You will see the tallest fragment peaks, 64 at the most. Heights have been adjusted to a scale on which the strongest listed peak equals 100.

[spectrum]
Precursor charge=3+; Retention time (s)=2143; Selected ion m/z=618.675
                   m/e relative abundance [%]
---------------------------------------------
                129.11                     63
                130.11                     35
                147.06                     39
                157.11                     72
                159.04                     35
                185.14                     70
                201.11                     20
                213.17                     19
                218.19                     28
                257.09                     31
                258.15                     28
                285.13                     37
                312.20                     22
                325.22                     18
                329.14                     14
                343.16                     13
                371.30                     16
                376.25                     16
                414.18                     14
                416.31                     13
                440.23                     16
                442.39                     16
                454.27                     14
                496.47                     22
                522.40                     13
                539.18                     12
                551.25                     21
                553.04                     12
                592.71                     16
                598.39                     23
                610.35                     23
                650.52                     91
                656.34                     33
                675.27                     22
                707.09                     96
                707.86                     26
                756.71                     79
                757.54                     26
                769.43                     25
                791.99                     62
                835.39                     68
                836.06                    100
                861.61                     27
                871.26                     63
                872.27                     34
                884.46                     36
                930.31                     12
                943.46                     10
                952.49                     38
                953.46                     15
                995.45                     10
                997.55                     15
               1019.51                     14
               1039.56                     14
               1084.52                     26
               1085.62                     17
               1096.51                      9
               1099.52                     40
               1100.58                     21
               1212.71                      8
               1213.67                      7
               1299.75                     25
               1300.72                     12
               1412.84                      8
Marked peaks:
mz,ion
312.20,y2 +HR
440.23,y3 +K
285.13,y4++ +E
656.34,y5 +S
769.43,y6 +L
884.46,y7 +D
997.55,y8 +L
1084.52,y9 +S
1212.71,y10 +Q
1299.75,y11 +S
650.52,y11++
1412.84,y12 +L
707.09,y12++
756.71,y13++ +V
791.99,y14++ +A
835.39,y15++ +S
871.26,y16++ +A
185.14,b2 +LA
343.16,b4 +SA
442.39,b5 +V
325.22,b4-H2O
414.18,a5
157.11,a2 or y1-H2O
1213.67,y10 13C
1300.72,y11 13C
Peptide: LASAVLSQSLDLSEKHR, probability 0.99
Formula: C79H136N24O27
Monoisotopic mass: 1853.0007 Da
Backbone bonds with an ion: 15 of 16
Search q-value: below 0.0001
Organism: Mus musculus
Order taken from the database: H16-R17

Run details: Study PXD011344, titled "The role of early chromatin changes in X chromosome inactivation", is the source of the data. Sample organism: Mus musculus. Recorded for this sample: strain: TX1072 female embryonic stem cell line or derived clone; material: embryonic stem cell nuclear extract; extract: anti-FLAG immunoprecipitation, on-bead digest. The protease here was trypsin. The spectra come from Orbitrap Fusion, and fragmentation was by HCD. Fragment masses are of low resolution, good to about 0.5 m/z.